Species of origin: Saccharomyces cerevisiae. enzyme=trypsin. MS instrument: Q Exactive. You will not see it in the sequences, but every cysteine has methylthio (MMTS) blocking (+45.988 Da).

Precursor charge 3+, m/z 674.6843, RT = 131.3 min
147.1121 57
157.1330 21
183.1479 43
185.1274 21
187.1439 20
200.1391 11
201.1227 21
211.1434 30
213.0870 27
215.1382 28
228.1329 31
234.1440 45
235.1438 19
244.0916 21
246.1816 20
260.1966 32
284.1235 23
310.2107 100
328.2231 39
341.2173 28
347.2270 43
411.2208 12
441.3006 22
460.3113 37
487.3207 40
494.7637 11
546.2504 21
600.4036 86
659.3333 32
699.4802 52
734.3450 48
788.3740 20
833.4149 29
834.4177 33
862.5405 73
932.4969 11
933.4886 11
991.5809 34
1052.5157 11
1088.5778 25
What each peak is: 147.1121 [y1 +K] | 260.1966 [y2 +L] | 187.1439 [y3(2+) +L] | 487.3207 [y4 +N] | 600.4036 [y5 +I] | 699.4802 [y6 +V] | 862.5405 [y7 +Y] | 991.5809 [y8 +E] | 546.2504 [b5] | 659.3333 [b6 +I] | 788.3740 [b7 +E] | 341.2173 [int INL]
Interpretation: SSKENIENEEYVINLLK (almost certain)
Chemical formula: C88H144N22O32; Calculated mass: 2021.0317 Da; Explained intensity: 38%; Backbone bonds with an ion: 11 of 16; Organism: Saccharomyces cerevisiae